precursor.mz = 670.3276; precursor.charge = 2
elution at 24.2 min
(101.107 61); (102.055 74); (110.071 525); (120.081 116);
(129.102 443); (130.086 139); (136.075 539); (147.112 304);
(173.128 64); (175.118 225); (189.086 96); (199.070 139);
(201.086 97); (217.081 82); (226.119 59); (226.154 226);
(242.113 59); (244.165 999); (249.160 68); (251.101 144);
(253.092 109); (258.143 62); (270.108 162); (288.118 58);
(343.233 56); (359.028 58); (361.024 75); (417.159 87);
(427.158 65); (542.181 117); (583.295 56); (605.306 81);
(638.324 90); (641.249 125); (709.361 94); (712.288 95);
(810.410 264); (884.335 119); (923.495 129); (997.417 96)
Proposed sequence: DTAEITAYGKDR (99%)
PTMs: none
Elemental formula: C56H90N16O22
Theoretical neutral mass: 1338.6416 Da
Protein: Protein ZPS1 (ZPS1, Q12512)
Protein's organism: Saccharomyces cerevisiae
Order taken from the database: D1-T2, Y8-D11
Fragment matches: 136.08 = Imm-Y; 810.41 = y7; 175.12 = y1; 270.11 = b3-H2O; 199.07 = b2-H2O; 923.50 = y8; 189.09 = a2; 709.36 = y6; 638.32 = y5; 417.16 = b4; 217.08 = b2; 102.06 = Imm-E; 101.11 = Imm-K; 288.12 = b3

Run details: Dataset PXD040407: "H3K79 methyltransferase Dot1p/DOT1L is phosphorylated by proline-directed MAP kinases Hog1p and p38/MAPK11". The sample originates from Saccharomyces cerevisiae. Sample details: material: purified Dot1p protein (gel band). The proteins were cleaved with trypsin. Acquired on Q Exactive HF.